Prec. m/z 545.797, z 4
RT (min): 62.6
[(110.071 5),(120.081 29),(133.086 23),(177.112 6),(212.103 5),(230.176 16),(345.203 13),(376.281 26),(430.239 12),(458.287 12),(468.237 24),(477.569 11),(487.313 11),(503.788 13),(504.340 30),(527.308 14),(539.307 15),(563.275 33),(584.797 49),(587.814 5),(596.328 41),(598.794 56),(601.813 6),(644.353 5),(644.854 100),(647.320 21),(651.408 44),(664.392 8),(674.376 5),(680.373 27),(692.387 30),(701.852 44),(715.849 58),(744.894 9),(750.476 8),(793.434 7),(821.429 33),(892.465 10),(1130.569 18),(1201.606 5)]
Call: unknown

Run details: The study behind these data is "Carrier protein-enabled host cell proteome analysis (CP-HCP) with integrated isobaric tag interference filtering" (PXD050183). The specimen is from Escherichia coli. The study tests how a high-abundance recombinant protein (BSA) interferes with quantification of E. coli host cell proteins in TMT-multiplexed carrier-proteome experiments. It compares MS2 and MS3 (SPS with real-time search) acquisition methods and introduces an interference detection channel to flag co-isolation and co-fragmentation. Sample details: strain: DH5-alpha; material: cell lysate digest; medium: LB broth. The proteins were cleaved with trypsin. Precursors were fragmented using HCD; instrument: Orbitrap Fusion.